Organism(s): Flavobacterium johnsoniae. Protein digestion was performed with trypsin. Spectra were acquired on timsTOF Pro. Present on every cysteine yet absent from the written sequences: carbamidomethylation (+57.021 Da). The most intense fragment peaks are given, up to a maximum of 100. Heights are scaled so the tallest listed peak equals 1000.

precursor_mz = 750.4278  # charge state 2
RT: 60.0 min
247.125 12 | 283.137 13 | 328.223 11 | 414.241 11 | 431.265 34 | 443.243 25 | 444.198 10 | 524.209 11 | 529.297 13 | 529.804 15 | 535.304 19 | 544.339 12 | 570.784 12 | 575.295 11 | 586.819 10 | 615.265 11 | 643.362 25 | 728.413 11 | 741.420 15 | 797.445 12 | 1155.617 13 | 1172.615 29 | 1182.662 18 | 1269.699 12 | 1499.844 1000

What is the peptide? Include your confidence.
TLIDEDRIILGNK [confident, 99%]

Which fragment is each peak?
b_3: 328.223
y_4-NH3: 414.241
y_4: 431.265
b_4: 443.243
y_9++: 529.297
y_9++ isotope: 529.804
b_9++: 535.304
y_5: 544.339
y_10++: 586.819
y_11++: 643.362
parent-H2O++: 741.420
y_10-NH3: 1155.617
y_10: 1172.615
b_10: 1182.662
parent: 1499.844

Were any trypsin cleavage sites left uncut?
missed=1; after R7.

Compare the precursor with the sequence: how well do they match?
Theoretical m/z 750.4250; mass error +3.7 ppm.

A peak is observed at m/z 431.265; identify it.
The m/z 431.265 peak is y_4, meaning the last 4 residues (LGNK), charge 1+.

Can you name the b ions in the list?
b3, b4, b9 and b10.